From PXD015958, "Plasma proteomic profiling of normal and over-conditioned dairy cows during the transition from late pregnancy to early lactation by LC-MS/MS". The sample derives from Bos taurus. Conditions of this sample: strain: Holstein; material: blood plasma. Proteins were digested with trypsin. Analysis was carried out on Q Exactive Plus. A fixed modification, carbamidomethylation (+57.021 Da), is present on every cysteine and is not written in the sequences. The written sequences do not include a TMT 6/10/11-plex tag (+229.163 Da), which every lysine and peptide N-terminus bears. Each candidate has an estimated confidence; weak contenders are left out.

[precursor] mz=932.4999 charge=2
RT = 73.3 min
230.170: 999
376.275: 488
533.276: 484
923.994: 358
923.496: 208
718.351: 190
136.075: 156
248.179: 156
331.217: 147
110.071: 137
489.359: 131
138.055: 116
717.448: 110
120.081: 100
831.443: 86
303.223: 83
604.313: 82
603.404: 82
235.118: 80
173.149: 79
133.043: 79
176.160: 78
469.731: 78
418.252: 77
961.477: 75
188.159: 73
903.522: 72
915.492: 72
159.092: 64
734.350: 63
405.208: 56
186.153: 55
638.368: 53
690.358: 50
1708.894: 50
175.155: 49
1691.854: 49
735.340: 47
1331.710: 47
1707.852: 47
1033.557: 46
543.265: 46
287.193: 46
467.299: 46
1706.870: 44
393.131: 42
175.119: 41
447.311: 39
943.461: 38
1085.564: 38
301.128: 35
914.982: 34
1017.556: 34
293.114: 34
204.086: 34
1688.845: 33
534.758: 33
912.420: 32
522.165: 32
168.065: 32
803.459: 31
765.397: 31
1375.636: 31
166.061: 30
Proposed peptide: unassigned
Neutral mass: 1862.985 Da